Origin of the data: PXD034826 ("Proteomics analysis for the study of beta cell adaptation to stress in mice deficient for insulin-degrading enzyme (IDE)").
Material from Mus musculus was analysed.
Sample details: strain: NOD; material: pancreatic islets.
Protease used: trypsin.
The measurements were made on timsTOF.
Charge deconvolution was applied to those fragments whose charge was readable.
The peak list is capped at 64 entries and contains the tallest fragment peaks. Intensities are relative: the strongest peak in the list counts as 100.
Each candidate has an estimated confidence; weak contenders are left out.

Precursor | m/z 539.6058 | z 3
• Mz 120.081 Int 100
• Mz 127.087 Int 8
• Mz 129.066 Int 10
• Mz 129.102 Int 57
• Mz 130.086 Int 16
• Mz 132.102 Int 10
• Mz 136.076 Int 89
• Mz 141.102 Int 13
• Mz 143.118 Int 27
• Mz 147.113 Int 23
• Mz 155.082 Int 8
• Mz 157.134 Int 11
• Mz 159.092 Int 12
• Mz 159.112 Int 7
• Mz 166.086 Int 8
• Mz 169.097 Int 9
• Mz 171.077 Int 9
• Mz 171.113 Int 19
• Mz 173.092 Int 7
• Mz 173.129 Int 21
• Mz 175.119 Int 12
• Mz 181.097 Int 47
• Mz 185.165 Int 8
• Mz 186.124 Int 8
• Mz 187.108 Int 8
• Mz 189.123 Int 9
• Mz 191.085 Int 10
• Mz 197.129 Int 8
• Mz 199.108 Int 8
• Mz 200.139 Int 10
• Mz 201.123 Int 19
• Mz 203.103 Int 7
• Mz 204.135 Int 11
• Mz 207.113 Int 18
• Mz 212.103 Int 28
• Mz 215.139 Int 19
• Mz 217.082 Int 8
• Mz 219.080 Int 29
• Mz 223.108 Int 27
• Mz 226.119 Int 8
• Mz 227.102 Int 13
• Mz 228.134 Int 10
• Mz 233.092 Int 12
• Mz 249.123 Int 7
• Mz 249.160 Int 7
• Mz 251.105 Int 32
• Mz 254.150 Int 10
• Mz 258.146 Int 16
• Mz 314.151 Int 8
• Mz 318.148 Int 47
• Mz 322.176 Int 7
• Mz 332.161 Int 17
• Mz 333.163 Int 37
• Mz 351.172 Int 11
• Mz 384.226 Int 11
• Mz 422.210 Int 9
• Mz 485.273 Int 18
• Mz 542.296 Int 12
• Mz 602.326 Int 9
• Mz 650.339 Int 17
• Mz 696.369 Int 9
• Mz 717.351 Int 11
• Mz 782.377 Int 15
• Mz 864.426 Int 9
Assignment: (+57.02)-KGEGLPNFDNNNIK (confidence 30%) or K(+57.02)GEGLPNFDNNNIK (confidence 10%)
Positional isomers that this scan does not fully resolve.
Annotation under the best match: imm(F) (120.08) | y1-H2O (129.10) | y1-NH3 (130.09) | y1 (147.11) | b1 (186.12) | b2-NH3 (226.12) | b5 (542.30) | y5 (602.33) | y6 (717.35) | y7 (864.43)